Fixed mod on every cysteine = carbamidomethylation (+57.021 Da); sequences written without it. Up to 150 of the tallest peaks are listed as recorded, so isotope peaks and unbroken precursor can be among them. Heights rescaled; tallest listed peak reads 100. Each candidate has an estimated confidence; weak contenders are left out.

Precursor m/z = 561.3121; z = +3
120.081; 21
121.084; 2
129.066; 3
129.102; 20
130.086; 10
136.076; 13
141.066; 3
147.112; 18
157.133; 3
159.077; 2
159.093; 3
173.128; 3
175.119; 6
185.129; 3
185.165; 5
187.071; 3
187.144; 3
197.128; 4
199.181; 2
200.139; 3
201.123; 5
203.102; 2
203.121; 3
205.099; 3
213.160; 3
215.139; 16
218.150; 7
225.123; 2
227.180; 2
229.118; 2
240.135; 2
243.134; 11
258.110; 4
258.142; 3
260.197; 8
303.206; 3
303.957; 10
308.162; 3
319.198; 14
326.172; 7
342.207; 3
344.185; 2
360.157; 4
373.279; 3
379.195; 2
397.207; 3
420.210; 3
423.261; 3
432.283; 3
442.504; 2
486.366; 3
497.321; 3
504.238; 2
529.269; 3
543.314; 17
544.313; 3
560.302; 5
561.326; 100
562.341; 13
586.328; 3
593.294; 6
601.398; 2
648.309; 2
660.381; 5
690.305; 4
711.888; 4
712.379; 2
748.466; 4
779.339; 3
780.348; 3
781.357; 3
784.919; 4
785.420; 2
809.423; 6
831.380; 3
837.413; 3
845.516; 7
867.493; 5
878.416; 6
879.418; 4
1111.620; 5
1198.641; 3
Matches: no peptide assigned

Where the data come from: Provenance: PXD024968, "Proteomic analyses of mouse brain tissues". Biological source: Mus musculus. The protease used was trypsin. Instrument: Q Exactive HF; fragmentation: HCD.